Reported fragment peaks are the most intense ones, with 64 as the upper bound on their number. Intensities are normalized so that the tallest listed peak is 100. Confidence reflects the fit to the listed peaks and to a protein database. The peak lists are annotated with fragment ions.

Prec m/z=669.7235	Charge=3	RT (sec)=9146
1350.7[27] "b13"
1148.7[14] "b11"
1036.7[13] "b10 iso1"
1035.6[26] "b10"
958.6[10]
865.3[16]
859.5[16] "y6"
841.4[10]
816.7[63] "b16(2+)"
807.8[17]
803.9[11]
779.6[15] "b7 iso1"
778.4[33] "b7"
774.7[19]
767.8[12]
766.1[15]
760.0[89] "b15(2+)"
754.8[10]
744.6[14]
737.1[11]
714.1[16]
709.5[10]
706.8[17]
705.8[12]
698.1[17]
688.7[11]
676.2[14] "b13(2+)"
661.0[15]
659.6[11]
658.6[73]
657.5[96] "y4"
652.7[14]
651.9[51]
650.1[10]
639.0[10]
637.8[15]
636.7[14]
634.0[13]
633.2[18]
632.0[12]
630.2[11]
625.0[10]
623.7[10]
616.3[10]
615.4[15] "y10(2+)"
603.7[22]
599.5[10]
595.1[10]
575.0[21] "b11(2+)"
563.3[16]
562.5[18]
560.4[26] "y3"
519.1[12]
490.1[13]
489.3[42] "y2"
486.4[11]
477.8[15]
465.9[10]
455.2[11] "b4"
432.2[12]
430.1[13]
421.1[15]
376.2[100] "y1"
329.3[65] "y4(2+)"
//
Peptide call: LPEDPLLSGLLDSPALK[+229.1629]
Conf.: 99%
Alternatives: none
Monoisotopic mass: 2006.1502 Da; Precursor mass error: -0.8 ppm; Share of listed intensity explained: 49%; Bonds covered: 8 of 16; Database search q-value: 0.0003; Protein match: Fatty acid synthase (FASN, P49327); Protein positions: 1209-1225; Species: Homo sapiens; Measured neutral mass: 2006.149 Da

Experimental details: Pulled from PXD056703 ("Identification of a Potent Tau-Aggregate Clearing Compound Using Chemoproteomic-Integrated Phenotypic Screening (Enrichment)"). The sample was obtained from Homo sapiens. Sample conditions: strain: SH-SY5Y; material: cell lysate; extract: streptavidin enrichment of probe-labelled proteins. Protein cleavage by trypsin. Recorded with CID fragmentation (instrument: Orbitrap Fusion Lumos). Fragment m/z values are accurate only to about 0.5.